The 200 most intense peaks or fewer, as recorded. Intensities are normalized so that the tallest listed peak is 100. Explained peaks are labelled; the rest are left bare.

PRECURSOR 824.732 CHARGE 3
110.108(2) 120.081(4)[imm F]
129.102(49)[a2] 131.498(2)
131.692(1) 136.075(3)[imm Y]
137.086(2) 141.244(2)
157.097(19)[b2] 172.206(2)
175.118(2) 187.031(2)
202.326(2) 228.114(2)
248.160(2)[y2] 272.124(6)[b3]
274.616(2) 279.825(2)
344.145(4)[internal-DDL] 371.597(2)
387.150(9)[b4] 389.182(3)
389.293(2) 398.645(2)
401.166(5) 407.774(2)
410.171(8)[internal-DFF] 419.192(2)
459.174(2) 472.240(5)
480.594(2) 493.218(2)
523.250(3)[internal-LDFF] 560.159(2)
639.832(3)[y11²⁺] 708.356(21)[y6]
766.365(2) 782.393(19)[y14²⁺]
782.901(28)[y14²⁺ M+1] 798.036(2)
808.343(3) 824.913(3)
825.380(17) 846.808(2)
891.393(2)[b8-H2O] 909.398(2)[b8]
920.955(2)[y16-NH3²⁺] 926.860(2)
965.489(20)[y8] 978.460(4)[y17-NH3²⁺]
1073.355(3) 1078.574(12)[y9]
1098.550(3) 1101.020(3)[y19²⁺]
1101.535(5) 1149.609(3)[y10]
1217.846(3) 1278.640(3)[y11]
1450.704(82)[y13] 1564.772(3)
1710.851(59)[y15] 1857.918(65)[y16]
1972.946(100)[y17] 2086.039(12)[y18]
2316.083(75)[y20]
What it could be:
1. GVDDLDFFIGDEAIEKPT(fo)YATK, 80%
2. GVDDLDFFIGDEAIEKPTYAT(fo)K, 5%
The fragments leave the site open.
Taxon: Mus musculus | Measured neutral mass: 2471.174 Da

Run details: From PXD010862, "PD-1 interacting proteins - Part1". Sample: Mus musculus. Sample conditions: material: CD4+ effector T cells; extract: Strep-Tactin affinity purification of PD-1 complexes. Protein cleavage by trypsin. Mass spectrometer used: Orbitrap Fusion Lumos. Note that fragments of known charge are reported as if singly charged.